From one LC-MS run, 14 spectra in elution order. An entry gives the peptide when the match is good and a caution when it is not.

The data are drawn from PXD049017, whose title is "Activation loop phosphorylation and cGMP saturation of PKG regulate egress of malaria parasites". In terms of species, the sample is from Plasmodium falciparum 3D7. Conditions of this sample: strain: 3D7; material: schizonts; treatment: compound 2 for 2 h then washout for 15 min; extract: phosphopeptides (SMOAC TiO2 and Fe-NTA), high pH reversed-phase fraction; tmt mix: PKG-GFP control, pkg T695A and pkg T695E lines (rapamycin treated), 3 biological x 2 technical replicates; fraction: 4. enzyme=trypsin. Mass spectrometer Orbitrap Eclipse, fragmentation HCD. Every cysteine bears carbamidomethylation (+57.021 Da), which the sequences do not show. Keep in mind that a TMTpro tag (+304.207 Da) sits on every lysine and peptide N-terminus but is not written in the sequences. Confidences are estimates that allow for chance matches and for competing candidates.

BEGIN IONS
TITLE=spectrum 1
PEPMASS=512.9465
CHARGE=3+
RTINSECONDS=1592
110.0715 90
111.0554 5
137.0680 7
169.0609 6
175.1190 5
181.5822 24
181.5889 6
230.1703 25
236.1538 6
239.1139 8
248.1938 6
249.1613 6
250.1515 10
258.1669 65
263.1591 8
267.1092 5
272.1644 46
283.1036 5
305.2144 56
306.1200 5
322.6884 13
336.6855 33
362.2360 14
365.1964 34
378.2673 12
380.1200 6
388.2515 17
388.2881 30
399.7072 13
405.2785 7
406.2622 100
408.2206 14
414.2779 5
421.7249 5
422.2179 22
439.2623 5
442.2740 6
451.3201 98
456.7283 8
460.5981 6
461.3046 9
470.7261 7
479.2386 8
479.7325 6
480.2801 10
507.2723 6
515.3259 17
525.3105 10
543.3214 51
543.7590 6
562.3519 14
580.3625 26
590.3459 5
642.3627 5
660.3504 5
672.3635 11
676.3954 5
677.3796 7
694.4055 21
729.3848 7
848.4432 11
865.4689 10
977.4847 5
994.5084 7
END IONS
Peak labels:
  110.0715 H immonium
  239.1139 internal HE-28
  263.1591 b2-18^2+
  267.1092 internal HE
  272.1644 b2^2+
  305.2144 tag ion
  336.6855 b3^2+
  365.1964 b4^2+
  378.2673 a1
  406.2622 b1
  422.2179 b5^2+
  451.3201 y1
  470.7261 b6-17^2+
  479.2386 b6^2+
  507.2723 precursor-17^3+
  515.3259 a2
  525.3105 b2-18
  543.3214 b2
  543.7590 b7^2+
  562.3519 y2-18
  580.3625 y2
  672.3635 b3
  676.3954 y3-18
  677.3796 y3-17
  694.4055 y3
  729.3848 b4
  848.4432 y5-17
  865.4689 y5
  977.4847 y6-17
  994.5084 y6
Rank 1: THEGNNEK (near certain, 99%)
Mods: only the fixed ones

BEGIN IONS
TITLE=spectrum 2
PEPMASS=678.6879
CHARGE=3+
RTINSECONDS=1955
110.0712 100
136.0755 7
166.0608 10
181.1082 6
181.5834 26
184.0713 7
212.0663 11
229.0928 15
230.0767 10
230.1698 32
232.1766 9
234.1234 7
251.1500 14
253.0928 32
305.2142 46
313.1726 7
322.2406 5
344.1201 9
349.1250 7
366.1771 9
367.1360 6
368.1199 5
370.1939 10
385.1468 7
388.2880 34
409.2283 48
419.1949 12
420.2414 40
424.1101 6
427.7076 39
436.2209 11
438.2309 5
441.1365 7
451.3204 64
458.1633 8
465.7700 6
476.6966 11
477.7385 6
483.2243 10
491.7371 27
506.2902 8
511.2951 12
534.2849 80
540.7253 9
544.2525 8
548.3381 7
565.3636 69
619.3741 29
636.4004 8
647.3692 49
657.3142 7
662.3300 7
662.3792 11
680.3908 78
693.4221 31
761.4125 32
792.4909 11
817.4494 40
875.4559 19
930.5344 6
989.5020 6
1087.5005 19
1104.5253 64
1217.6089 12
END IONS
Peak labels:
  110.0712 H immonium
  229.0928 internal NN
  230.0767 internal ND
  251.1500 internal IH
  253.0928 internal HD
  305.2142 tag ion
  344.1201 internal NND
  366.1771 internal DIH
  367.1360 internal HDN
  409.2283 y4^2+
  420.2414 b1
  451.3204 y1
  458.1633 internal NNND
  465.7700 y5^2+
  506.2902 a2
  534.2849 b2
  548.3381 y2-17
  565.3636 y2
  619.3741 a3
  647.3692 b3
  662.3792 y3-18
  680.3908 y3
  761.4125 b4
  817.4494 y4
  875.4559 b5
  930.5344 y5
  989.5020 b6
  1087.5005 b7-17
  1104.5253 b7
  1217.6089 b8
Rank 1: DNINNNDIHDNK (near certain, 99%)
Mods: only the fixed ones

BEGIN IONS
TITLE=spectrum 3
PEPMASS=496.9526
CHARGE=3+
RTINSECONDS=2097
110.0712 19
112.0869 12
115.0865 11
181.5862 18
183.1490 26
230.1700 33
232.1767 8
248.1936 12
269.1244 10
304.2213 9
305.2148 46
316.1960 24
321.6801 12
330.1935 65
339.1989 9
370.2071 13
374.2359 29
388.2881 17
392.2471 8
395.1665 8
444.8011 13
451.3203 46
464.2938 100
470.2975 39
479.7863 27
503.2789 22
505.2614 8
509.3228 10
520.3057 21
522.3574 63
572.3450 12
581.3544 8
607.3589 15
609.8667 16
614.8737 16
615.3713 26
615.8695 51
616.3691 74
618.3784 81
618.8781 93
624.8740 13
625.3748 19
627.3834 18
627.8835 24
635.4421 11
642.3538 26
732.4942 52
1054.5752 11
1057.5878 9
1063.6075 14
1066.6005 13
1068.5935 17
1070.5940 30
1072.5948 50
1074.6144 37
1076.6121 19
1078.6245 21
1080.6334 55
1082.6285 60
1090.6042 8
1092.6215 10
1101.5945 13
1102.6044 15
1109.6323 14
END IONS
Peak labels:
  112.0869 R-17 immonium
  305.2148 tag ion
  330.1935 b3-98^2+
  444.8011 y5^2+
  451.3203 y1
  464.2938 precursor-98^3+
  503.2789 b2-98
  509.3228 y6^2+
  522.3574 y2
  635.4421 y3
  732.4942 y4
Rank 1: S(ph)ERPIAK (near certain, 99%)
Mods: phosphorylation on S1

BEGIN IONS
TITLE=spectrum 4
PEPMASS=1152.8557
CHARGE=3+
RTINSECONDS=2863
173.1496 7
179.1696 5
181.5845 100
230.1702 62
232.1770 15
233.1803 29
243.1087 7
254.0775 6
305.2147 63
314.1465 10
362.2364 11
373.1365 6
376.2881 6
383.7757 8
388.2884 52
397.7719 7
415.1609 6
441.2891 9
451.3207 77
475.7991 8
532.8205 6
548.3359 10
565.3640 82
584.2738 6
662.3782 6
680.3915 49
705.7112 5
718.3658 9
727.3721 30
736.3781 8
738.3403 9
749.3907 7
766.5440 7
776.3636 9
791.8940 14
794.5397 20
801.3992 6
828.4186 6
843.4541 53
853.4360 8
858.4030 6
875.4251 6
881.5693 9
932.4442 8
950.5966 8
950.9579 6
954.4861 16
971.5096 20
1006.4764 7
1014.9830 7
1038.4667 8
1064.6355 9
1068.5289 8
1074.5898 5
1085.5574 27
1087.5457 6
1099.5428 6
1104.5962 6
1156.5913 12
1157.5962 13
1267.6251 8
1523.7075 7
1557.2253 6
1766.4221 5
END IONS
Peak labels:
  243.1087 internal NQ
  305.2147 tag ion
  314.1465 internal QAN
  362.2364 b1
  373.1365 internal DEQ
  397.7719 b2^2+
  441.2891 b3^2+
  451.3207 y1
  475.7991 b4-98^2+
  532.8205 b5-98^2+
  548.3359 y2-17
  565.3640 y2
  662.3782 y3-18
  680.3915 y3
  727.3721 b8-98^2+
  766.5440 a2
  776.3636 b8^2+
  791.8940 b9-98^2+
  794.5397 b2
  843.4541 y4
  881.5693 b3
  950.5966 b4-98
  954.4861 y5-17
  971.5096 y5
  1064.6355 b5-98
  1068.5289 y6-17
  1085.5574 y6
  1156.5913 y7
  1157.5962 y7 M+1
  1267.6251 y8-17
Rank 1: GKSS(ph)NCNDETM(ox)DEQANQYDNK (near certain, 98%)
Mods: phosphorylation on S4 and oxidation on M11

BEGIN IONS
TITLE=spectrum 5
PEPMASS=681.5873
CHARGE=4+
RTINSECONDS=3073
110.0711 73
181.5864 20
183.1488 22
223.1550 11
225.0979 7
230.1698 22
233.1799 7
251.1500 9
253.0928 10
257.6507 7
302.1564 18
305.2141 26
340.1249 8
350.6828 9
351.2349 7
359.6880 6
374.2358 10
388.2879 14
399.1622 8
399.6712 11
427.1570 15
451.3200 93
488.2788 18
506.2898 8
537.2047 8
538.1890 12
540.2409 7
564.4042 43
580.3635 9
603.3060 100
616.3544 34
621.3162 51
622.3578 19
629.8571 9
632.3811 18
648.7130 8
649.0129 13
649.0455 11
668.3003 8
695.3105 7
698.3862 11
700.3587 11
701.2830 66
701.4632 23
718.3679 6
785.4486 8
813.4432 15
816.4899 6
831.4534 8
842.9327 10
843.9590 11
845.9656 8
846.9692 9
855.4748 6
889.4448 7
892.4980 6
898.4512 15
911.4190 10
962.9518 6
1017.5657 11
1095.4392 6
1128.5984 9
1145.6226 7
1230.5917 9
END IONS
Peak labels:
  110.0711 H immonium
  223.1550 internal HI-28
  225.0979 internal DH-28
  251.1500 internal HI
  253.0928 internal DH
  305.2141 tag ion
  340.1249 internal SDH
  351.2349 y3^2+
  427.1570 internal SSDH
  451.3200 y1
  488.2788 b2-98
  564.4042 y2
  603.3060 b3-98
  629.8571 y8^2+
  698.3862 y9^2+
  700.3587 b4-98
  701.2830 b3
  701.4632 y3
  813.4432 b5-98
  816.4899 y4
  842.9327 y12^2+
  898.4512 y13-17^2+
  911.4190 b5
  962.9518 b15-98^2+
  1017.5657 y6
  1128.5984 y7-17
  1145.6226 y7
  1230.5917 b9-98
Rank 1: S(ph)NDPIQSSDHIQSNDHIK (near certain, 99%)
Mods: phosphorylation on S1

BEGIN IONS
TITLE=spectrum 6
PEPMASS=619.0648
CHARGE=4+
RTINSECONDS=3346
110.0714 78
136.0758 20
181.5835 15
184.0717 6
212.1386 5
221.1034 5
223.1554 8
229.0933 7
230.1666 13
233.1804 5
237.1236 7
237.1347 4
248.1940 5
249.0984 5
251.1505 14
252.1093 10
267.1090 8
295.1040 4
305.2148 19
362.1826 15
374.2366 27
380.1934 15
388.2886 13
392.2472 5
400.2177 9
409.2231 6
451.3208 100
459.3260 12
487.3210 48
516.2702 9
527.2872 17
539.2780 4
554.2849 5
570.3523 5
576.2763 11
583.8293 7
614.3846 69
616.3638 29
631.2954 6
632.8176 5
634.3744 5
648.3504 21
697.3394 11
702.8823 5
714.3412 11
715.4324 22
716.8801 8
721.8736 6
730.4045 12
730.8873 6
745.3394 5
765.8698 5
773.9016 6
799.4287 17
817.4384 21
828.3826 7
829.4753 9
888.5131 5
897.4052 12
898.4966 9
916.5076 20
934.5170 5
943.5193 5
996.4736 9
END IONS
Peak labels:
  110.0714 H immonium
  136.0758 Y immonium
  223.1554 internal HL-28
  229.0933 internal NN
  237.1347 internal VH
  249.0984 internal EH-18
  251.1505 internal HL
  252.1093 internal HN
  267.1090 internal EH
  305.2148 tag ion
  362.1826 internal HLE-18
  380.1934 internal HLE
  451.3208 y1
  487.3210 b2-98
  527.2872 b7-98^2+
  576.2763 b7^2+
  583.8293 b8-98^2+
  614.3846 y2
  616.3638 b3-98
  632.8176 b8^2+
  648.3504 b9-98^2+
  697.3394 b9^2+
  714.3412 b3
  715.4324 y3
  716.8801 b10-98^2+
  721.8736 y9-17^2+
  730.4045 b4-98
  765.8698 b10^2+
  773.9016 b11-98^2+
  817.4384 b5-98
  828.3826 b4
  829.4753 y4
  897.4052 b5-18
  916.5076 b6-98
  943.5193 y5
  996.4736 b6-18
Rank 1: S(ph)IENSVHLEHNNTYK (near certain, 99%)
Mods: phosphorylation on S1

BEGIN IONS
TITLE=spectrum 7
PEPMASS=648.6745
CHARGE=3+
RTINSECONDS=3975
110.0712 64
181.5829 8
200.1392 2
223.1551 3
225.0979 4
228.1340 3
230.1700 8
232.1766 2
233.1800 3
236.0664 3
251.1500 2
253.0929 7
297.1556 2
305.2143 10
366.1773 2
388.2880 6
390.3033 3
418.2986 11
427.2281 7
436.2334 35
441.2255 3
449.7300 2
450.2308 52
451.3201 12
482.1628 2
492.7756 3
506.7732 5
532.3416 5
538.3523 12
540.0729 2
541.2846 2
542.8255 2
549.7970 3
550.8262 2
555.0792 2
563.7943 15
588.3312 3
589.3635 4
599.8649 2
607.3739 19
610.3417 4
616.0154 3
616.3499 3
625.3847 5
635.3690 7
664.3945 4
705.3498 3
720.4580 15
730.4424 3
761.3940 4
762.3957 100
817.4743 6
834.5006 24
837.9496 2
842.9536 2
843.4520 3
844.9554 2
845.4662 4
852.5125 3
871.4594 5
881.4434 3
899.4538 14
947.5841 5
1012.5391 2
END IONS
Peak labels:
  110.0712 H immonium
  200.1392 internal IN-28
  223.1551 internal HI-28
  225.0979 internal DH-28
  228.1340 internal IN
  251.1500 internal HI
  253.0929 internal DH
  305.2143 tag ion
  366.1773 internal DHI
  390.3033 a1
  418.2986 b1
  441.2255 b5-18^2+
  450.2308 b5^2+
  451.3201 y1
  482.1628 internal NDDH
  506.7732 b6^2+
  532.3416 b2
  538.3523 y2
  542.8255 y7-98^2+
  563.7943 b7^2+
  607.3739 y3-98
  616.0154 precursor-98^3+
  616.3499 precursor-98^3+ M+1
  705.3498 y3
  720.4580 y4-98
  762.3957 b4
  834.5006 y5-98
  871.4594 a5
  881.4434 b5-18
  899.4538 b5
  947.5841 y6-98
  1012.5391 b6
Rank 1: INDDHINIS(ph)SK (near certain, 98%)
Mods: phosphorylation on S9

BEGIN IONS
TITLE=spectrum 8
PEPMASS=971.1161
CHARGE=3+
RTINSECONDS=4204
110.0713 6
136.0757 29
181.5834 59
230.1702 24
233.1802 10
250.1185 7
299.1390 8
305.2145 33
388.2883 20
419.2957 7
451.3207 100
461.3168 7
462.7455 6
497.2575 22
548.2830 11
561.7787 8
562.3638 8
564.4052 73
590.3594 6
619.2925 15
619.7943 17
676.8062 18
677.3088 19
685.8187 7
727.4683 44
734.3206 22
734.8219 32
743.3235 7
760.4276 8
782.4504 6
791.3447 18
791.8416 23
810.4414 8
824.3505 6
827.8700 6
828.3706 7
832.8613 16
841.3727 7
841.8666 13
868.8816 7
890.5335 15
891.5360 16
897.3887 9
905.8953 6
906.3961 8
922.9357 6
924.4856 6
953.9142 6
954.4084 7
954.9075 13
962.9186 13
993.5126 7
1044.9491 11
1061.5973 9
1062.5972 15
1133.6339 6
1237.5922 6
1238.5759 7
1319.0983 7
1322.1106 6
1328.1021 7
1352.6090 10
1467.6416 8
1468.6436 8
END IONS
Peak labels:
  136.0757 Y immonium
  305.2145 tag ion
  451.3207 y1
  461.3168 b1
  462.7455 b5^2+
  497.2575 b6-98^2+
  561.7787 b7-98^2+
  562.3638 a2
  564.4052 y2
  590.3594 b2
  619.2925 b8-98^2+
  619.7943 b8-98^2+ M+1
  727.4683 y3
  782.4504 a4
  810.4414 b4
  841.3727 b12-98^2+
  890.5335 y4
  891.5360 y4 M+1
  924.4856 b5
  993.5126 b6-98
  1061.5973 y6
Rank 1: REGYNS(ph)EDNDNTAGNYYLK (near certain, 99%)
Mods: phosphorylation on S6

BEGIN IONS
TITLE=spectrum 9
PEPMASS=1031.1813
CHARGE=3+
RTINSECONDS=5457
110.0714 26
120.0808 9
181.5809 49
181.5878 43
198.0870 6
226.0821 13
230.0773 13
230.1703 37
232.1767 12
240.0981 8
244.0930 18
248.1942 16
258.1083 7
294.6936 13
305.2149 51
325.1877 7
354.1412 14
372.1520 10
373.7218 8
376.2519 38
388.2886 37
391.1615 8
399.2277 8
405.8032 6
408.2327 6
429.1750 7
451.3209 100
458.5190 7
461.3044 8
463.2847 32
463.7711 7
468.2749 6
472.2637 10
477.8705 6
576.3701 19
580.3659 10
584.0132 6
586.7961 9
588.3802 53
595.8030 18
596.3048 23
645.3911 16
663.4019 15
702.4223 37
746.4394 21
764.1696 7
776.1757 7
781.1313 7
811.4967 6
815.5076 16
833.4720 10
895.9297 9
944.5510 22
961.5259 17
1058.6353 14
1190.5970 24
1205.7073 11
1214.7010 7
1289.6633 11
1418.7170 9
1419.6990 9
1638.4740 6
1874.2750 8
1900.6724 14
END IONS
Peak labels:
  110.0714 H immonium
  120.0808 F immonium
  226.0821 internal NE-18
  230.0773 internal ND
  240.0981 internal EQ-18
  244.0930 internal NE
  258.1083 internal EQ
  294.6936 y2^2+
  305.2149 tag ion
  354.1412 internal EQN-18
  372.1520 internal EQN
  376.2519 b1
  391.1615 internal NEF
  451.3209 y1
  463.2847 b2
  463.7711 y5-18^2+
  576.3701 b3
  588.3802 y2
  645.3911 b4-18
  663.4019 b4
  702.4223 y3
  746.4394 b5-98
  815.5076 y4
  833.4720 b6-98
  944.5510 y5
  961.5259 b7-98
  1190.5970 b9-98
  1289.6633 b10-98
  1418.7170 b11-98
Rank 1: ASLST(ph)SQNDVEQNEFIEINHK (toss-up, 55%) or ASLSTS(ph)QNDVEQNEFIEINHK (long shot, 35%) or ASLS(ph)TSQNDVEQNEFIEINHK (long shot, 5%)
These differ only in where the modification sits.

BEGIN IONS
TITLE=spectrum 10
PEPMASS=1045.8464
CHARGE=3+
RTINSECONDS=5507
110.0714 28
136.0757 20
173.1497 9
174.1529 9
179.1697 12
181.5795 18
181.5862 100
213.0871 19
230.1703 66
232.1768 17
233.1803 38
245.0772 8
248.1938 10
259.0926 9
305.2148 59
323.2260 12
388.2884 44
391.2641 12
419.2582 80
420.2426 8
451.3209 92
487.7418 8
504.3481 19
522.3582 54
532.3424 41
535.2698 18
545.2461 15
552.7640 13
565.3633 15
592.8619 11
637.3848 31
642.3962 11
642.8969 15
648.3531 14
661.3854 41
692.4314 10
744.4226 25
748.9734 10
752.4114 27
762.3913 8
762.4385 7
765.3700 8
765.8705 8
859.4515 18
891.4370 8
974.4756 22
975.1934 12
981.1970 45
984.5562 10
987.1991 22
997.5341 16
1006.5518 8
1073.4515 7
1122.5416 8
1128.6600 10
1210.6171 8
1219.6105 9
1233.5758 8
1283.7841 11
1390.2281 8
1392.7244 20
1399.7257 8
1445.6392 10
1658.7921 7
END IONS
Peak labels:
  305.2148 tag ion
  391.2641 a1
  419.2582 b1
  451.3209 y1
  504.3481 a2
  522.3582 y2
  532.3424 b2
  592.8619 y5^2+
  637.3848 y3
  642.3962 y6^2+
  642.8969 y6^2+ M+1
  661.3854 b3
  744.4226 b4-98
  752.4114 y4
  762.4385 internal VKDD
  859.4515 b5-98
  974.4756 b6-98
  1283.7841 y6
Rank 1: NIET(ph)DDEEET(ph)LVVKDDAK (near certain, 99%)
Mods: phosphorylation on T4 and phosphorylation on T10

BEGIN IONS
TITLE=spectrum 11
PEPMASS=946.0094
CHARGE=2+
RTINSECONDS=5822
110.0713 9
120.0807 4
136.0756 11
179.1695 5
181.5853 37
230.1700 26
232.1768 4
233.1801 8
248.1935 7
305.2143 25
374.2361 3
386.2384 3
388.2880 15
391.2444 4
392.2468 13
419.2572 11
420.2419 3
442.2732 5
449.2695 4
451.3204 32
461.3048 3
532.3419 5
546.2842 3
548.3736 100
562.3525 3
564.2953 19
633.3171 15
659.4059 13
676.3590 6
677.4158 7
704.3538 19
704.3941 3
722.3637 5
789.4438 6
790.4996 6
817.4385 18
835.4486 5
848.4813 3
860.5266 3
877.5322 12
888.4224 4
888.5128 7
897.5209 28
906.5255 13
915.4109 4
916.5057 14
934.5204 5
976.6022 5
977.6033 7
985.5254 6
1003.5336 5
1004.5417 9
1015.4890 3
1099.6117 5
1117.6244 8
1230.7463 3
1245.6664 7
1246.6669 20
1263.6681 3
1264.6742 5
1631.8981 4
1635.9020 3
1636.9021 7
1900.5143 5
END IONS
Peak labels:
  305.2143 tag ion
  392.2468 b1
  449.2695 b2
  451.3204 y1
  546.2842 b3-18
  548.3736 y2
  564.2953 b3
  633.3171 b4-98
  659.4059 y3-18
  677.4158 y3
  704.3538 b5-98
  790.4996 y4
  817.4385 b6-98
  877.5322 y5
  915.4109 b6
  916.5057 b7-98
  976.6022 y6
  1003.5336 b8-98
  1245.6664 b10-98
Rank 1: SGDS(ph)ALVSLEPK (near certain, 99%)
Mods: phosphorylation on S4

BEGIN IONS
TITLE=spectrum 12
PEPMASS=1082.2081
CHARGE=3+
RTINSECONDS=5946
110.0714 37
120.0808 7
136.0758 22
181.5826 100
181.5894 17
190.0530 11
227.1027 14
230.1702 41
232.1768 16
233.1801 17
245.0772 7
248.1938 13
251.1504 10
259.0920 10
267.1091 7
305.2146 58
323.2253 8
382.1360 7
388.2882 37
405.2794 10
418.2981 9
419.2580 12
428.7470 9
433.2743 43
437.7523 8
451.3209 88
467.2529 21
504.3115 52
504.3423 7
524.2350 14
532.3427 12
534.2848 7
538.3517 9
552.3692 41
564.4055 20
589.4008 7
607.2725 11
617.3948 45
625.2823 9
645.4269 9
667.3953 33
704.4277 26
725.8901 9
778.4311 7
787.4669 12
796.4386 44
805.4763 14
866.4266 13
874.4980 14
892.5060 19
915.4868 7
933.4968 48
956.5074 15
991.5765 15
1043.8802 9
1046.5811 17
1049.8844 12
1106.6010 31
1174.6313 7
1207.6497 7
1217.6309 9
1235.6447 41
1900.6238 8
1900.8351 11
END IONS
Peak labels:
  110.0714 H immonium
  227.1027 internal EP
  245.0772 internal DE
  251.1504 internal LH
  267.1091 internal HE
  305.2146 tag ion
  382.1360 internal HED
  405.2794 a1
  433.2743 b1
  451.3209 y1
  467.2529 y5^2+
  504.3115 b2
  552.3692 y2
  589.4008 a3
  617.3948 b3
  667.3953 y3
  704.4277 b4
  778.4311 y4-18
  787.4669 b5-18
  796.4386 y4
  805.4763 b5
  874.4980 b6-18
  892.5060 b6
  915.4868 y5-18
  933.4968 y5
  956.5074 y14-98^2+
  991.5765 b7
  1046.5811 y6
  1106.6010 b8
  1174.6313 y7
  1207.6497 a9
  1217.6309 b9-18
  1235.6447 b9
Rank 1: QALSTSVDEPELS(ph)DTLQLHEDTK (likely, 65%) or QALSTSVDEPELSDT(ph)LQLHEDTK (long shot, 35%)
These differ only in where the modification sits.

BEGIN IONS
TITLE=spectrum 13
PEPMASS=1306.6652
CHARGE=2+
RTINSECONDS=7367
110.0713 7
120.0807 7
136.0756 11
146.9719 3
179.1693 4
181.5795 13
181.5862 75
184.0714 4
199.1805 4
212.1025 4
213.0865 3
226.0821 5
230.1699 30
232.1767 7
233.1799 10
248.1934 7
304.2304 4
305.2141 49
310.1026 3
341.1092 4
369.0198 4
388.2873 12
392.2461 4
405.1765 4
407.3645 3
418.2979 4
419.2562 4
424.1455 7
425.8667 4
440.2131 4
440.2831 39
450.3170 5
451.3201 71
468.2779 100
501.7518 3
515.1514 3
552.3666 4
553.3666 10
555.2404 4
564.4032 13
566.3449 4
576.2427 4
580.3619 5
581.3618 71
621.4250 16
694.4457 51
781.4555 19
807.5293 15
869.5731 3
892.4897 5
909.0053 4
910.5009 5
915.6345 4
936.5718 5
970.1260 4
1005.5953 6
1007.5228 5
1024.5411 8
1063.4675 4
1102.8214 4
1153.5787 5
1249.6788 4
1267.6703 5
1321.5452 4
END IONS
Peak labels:
  136.0756 Y immonium
  305.2141 tag ion
  440.2831 a1
  451.3201 y1
  468.2779 b1
  553.3666 a2
  564.4032 y2
  581.3618 b2
  621.4250 y3
  694.4457 b3
  781.4555 y4
  807.5293 b4
  892.4897 y5-18
  910.5009 y5
  936.5718 b5
  1005.5953 b6-98
  1007.5228 y6-17
  1024.5411 y6
  1153.5787 y7
Rank 1: YILLES(ph)QDIENECGLK (near certain, 99%)
Mods: phosphorylation on S6

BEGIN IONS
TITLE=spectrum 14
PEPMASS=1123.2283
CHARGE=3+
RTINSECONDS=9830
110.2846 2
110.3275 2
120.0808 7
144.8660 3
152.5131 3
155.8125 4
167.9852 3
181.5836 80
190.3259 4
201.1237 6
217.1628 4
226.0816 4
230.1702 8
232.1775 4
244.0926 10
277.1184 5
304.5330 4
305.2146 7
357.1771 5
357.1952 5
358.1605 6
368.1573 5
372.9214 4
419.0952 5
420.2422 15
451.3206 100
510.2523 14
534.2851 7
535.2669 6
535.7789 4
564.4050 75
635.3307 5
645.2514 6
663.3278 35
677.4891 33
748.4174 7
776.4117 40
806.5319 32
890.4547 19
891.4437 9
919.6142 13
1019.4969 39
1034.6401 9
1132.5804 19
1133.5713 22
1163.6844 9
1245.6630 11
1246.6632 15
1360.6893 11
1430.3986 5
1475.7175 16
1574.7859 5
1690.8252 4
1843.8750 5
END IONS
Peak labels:
  120.0808 F immonium
  226.0816 internal NE-18
  244.0926 internal NE
  277.1184 internal FE
  305.2146 tag ion
  357.1771 internal NEI
  358.1605 internal EDI
  420.2422 b1
  451.3206 y1
  534.2851 b2
  564.4050 y2
  635.3307 a3
  663.3278 b3
  677.4891 y3
  748.4174 a4
  776.4117 b4
  806.5319 y4
  890.4547 b5
  919.6142 y5
  1019.4969 b6
  1034.6401 y6
  1132.5804 b7
  1163.6844 y7
  1245.6630 b8
  1246.6632 b8 M+1
  1360.6893 b9
  1475.7175 b10
  1574.7859 b11
Rank 1: DNEINELLDDVNTS(ph)TFEDIEIIK (toss-up, 50%) or DNEINELLDDVNTST(ph)FEDIEIIK (long shot, 25%) or DNEINELLDDVNT(ph)STFEDIEIIK (long shot, 25%)
These differ only in where the modification sits.